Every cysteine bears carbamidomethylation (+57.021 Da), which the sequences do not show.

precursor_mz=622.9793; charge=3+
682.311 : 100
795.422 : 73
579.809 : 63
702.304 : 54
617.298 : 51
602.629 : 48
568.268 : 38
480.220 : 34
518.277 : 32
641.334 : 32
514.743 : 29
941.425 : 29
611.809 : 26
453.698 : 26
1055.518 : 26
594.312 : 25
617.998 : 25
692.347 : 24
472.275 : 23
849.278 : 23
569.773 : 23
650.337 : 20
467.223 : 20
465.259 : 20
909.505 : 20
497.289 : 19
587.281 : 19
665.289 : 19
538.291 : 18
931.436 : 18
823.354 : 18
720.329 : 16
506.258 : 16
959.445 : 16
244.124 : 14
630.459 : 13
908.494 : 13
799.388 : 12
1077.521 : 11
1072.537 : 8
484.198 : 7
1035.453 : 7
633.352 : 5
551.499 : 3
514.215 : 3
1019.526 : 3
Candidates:
1) DSLRDDKELINTYER, probability 99%
Formula: C78H127N23O30
Theoretical neutral mass: 1865.9119 Da
Explained intensity: 44%
Backbone bonds with an ion: 7 of 14
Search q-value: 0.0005
Observed mass: 1865.916 Da
Order not fixed by the main ion series: D1-D5, K7-E8, Y13-R15
Peaks accounted for: 467.223 -> y3; 480.220 -> b8++; 568.268 -> y4; 587.281 -> b5; 617.298 -> precursor-NH3+++; 641.334 -> b11-H2O++; 650.337 -> b11++; 665.289 -> y5-NH3; 682.311 -> y5; 692.347 -> b12-NH3++; 702.304 -> b6; 908.494 -> y7; 941.425 -> b8-H2O; 959.445 -> b8; 1019.526 -> y8-H2O; 1055.518 -> b9-NH3; 1072.537 -> b9

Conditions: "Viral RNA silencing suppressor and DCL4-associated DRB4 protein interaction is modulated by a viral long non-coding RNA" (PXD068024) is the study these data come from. organism=Nicotiana benthamiana. Sample details: material: leaf; treatment: TurboID-EYFP-p14 (bait); extract: streptavidin enrichment of biotinylated proteins; dose: 200 µM biotin; time: 40 h post-infiltration plus 6 h biotin; method: timsTOF Pro 2, DDA. Peptides were generated by digestion with trypsin.